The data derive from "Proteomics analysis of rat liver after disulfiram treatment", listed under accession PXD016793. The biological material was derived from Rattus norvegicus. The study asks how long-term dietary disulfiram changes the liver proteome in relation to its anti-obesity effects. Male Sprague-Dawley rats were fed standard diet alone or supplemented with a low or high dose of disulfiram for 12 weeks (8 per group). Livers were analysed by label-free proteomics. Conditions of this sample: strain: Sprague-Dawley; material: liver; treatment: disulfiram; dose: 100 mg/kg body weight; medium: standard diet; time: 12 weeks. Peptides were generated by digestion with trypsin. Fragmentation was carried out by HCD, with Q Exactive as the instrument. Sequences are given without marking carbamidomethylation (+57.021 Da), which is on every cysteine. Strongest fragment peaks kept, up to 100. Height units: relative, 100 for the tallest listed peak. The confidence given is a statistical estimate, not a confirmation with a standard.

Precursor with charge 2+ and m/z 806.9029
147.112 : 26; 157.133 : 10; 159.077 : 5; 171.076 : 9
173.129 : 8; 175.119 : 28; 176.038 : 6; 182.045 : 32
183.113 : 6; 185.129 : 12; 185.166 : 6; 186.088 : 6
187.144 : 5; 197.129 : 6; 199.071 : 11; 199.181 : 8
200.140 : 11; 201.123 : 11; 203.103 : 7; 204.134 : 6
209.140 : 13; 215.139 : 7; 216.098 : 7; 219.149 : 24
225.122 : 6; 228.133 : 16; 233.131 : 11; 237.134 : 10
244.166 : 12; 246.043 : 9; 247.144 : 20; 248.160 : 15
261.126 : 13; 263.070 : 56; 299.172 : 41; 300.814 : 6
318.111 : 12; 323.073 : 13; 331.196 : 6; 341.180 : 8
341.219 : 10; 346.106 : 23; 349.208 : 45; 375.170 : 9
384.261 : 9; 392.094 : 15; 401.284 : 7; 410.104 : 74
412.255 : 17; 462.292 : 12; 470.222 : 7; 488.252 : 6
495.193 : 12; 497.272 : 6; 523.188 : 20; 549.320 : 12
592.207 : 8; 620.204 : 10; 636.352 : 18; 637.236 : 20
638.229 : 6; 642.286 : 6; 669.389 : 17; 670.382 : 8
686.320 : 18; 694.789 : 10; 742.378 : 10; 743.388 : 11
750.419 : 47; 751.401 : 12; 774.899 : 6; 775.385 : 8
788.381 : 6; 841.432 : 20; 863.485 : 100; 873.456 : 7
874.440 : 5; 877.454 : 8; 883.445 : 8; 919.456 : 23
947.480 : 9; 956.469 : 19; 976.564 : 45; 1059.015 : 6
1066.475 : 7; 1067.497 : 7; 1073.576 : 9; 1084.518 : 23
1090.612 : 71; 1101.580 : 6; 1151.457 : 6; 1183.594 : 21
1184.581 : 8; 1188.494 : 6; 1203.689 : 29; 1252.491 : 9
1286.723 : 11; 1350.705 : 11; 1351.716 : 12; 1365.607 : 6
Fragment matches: {"147.112": "y1", "199.071": "b2-CH4SO", "248.160": "y2", "263.070": "b2", "331.196": "y3-H2O", "341.219": "internal LNI", "346.106": "b3-CH4SO", "349.208": "y3", "375.170": "internal M[+15.9949]LN", "392.094": "b3-H2O", "410.104": "b3", "462.292": "y4", "488.252": "internal M[+15.9949]LNI", "495.193": "a4", "523.188": "b4", "549.320": "y5", "620.204": "b5-NH3", "636.352": "y6", "637.236": "b5", "686.320": "b6-CH4SO", "774.899": "p-CH4SO++", "863.485": "y8", "976.564": "y9", "1073.576": "y10-NH3", "1090.612": "y10", "1203.689": "y11", "1286.723": "y12-CH4SO"}
Putative IDs: {"DM[+15.9949]M[+15.9949]LNIINSSITTK": 0.99}
Formula: C66H117N17O25S2
Cleavages seen: 11 of 13
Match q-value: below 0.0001
Species: Rattus norvegicus
Measured neutral mass: 1611.791 Da
Order not fixed by the main ion series: D1-M2, I7-N8
Probably mixed in: IANLLKPDKEIVQDGDHMIIR, charge 3, m/z 806.78; its peaks: y1 175.119, b2 185.129, b3 299.172, y3 401.284, b4 412.255, y5 669.389, y7 841.432, y9 1084.518, y10 1183.594